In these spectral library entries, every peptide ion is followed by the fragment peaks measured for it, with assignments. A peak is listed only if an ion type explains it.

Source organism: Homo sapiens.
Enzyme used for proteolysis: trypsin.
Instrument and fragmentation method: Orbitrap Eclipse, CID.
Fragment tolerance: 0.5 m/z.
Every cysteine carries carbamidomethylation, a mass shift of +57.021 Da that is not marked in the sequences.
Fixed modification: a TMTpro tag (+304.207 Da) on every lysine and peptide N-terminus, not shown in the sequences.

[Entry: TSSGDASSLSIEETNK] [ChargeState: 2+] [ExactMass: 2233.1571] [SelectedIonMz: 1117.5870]
- [406.25]=70 <b_1>
- [451.27]=181 <y_1>
- [565.40]=154 <y_2>
- [580.40]=69 <b_3>
- [666.37]=317 <y_3>
- [752.34]=978 <b_5>
- [753.29]=142 <b_5 isotope>
- [777.47]=97 <y_4-H2O>
- [795.42]=284 <y_4>
- [823.39]=279 <b_6>
- [892.35]=92 <b_7-H2O>
- [910.41]=218 <b_7>
- [924.49]=543 <y_5>
- [925.48]=139 <y_5 isotope>
- [979.46]=92 <b_8-H2O>
- [997.49]=183 <b_8>
- [1019.50]=106 <y_6-H2O>
- [1037.52]=265 <y_6>
- [1082.55]=69 <a_9>
- [1092.57]=332 <b_9-H2O>
- [1093.56]=99 <b_9-H2O isotope>
- [1179.53]=144 <b_10-H2O>
- [1197.58]=222 <b_10>
- [1237.69]=154 <y_8>
- [1292.64]=360 <b_11-H2O>
- [1310.64]=137 <b_11>
- [1324.66]=277 <y_9>
- [1325.75]=67 <y_9 isotope>
- [1411.71]=204 <y_10>
- [1412.76]=106 <y_10 isotope>
- [1439.71]=280 <b_12>
- [1440.73]=125 <b_12 isotope>
- [1464.78]=81 <y_11-H2O>
- [1482.78]=999 <y_11>
- [1483.75]=259 <y_11 isotope>
- [1568.70]=389 <b_13>
- [1569.76]=83 <b_13 isotope>
- [1654.77]=102 <y_13>
- [1669.79]=111 <b_14>
- [1741.83]=82 <y_14>
- [1783.82]=201 <b_15>
- [1784.84]=123 <b_15 isotope>
- [1828.84]=171 <y_15>
Probability correct: 99%

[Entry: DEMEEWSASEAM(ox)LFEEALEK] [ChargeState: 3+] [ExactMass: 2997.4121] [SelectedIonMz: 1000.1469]
- [451.34]=566 <y_1>
- [452.42]=96 <y_1 isotope>
- [562.37]=103 <y_2-H2O>
- [580.36]=688 <y_2>
- [581.35]=149 <y_2 isotope>
- [693.49]=377 <y_3>
- [694.46]=106 <y_3 isotope>
- [764.47]=243 <y_4>
- [765.56]=102 <y_4 isotope>
- [785.45]=87 <b_11++>
- [809.44]=87 <b_4>
- [859.00]=242 <b_12++ or y_12++>
- [893.52]=148 <y_5>
- [915.55]=394 <b_13++>
- [938.47]=178 <b_5 or y_14++>
- [1022.51]=180 <y_6>
- [1023.54]=70 <y_6 isotope>
- [1053.61]=190 <b_15++>
- [1118.18]=362 <b_16++>
- [1124.49]=356 <b_6>
- [1125.53]=139 <b_6 isotope>
- [1144.79]=101 <b_17-H2O++>
- [1153.76]=999 <b_17++>
- [1169.64]=127 <y_7>
- [1210.00]=346 <b_18++>
- [1265.49]=97 <b_19-H2O++ or b_8-NH3>
- [1274.85]=268 <b_19++>
- [1282.60]=338 <b_8>
- [1283.58]=185 <b_8 isotope>
- [1369.65]=92 <b_9>
- [1498.64]=145 <b_10>
- [1499.65]=85 <b_10 isotope>
- [1569.64]=113 <b_11>
- [1716.72]=87 <b_12>
- [1829.72]=110 <b_13>
- [1830.89]=78 <b_13 isotope>
- [1976.84]=125 <b_14>
- [1977.86]=69 <b_14 isotope>
Probability correct: 99%

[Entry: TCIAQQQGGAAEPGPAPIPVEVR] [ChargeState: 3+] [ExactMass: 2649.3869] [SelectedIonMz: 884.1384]
- [403.29]=78 <y_3>
- [566.45]=999 <y_11++>
- [599.36]=587 <y_5>
- [600.36]=157 <y_5 isotope>
- [624.88]=267 <b_9++>
- [631.03]=119 <y_12++>
- [660.42]=556 <b_10++>
- [679.38]=92 <b_3>
- [695.79]=371 <b_11++>
- [750.50]=98 <b_4 or y_16-NH3++>
- [751.59]=126 <b_12-H2O++>
- [760.54]=594 <b_12++>
- [809.47]=285 <y_7>
- [810.52]=105 <y_7 isotope>
- [828.63]=85 <b_14-H2O++>
- [921.67]=73 <b_16++>
- [977.56]=105 <y_9>
- [978.57]=59 <y_9 isotope>
- [1006.53]=106 <b_6>
- [1026.75]=240 <b_18++>
- [1124.81]=128 <b_20++>
- [1131.62]=923 <y_11>
- [1132.60]=528 <y_11 isotope>
- [1134.55]=134 <b_7>
- [1248.75]=87 <b_9>
- [1260.67]=96 <y_12>
- [1261.70]=54 <y_12 isotope>
- [1319.65]=84 <b_10>
- [1390.70]=95 <b_11>
- [1391.71]=59 <b_11 isotope>
- [1519.73]=643 <b_12>
- [1520.73]=402 <b_12 isotope>
Probability correct: 99%

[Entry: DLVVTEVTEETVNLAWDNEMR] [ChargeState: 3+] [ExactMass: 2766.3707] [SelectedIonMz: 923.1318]
- [531.03]=85 <b_7++>
- [549.25]=154 <y_4>
- [614.41]=84 <b_3-H2O>
- [632.39]=64 <b_3>
- [664.28]=286 <y_5>
- [665.31]=86 <y_5 isotope>
- [710.52]=58 <b_10++>
- [731.48]=95 <b_4>
- [752.11]=318 <b_11-H2O++>
- [760.75]=124 <b_11++>
- [801.68]=999 <b_12-H2O++>
- [810.55]=136 <b_12++>
- [832.43]=124 <b_5>
- [850.31]=544 <y_6>
- [851.37]=177 <y_6 isotope>
- [858.56]=83 <b_13-H2O++>
- [867.52]=69 <b_13++>
- [959.76]=554 <b_15++>
- [1034.49]=97 <y_8>
- [1035.59]=74 <y_8 isotope>
- [1052.74]=180 <b_16++>
- [1060.68]=178 <b_7>
- [1061.64]=58 <b_7 isotope>
- [1148.52]=200 <y_9>
- [1149.50]=108 <y_9 isotope>
- [1161.69]=79 <b_8>
- [1231.75]=123 <b_19++>
- [1290.68]=76 <b_9>
- [1419.75]=66 <b_10>
Probability correct: 99%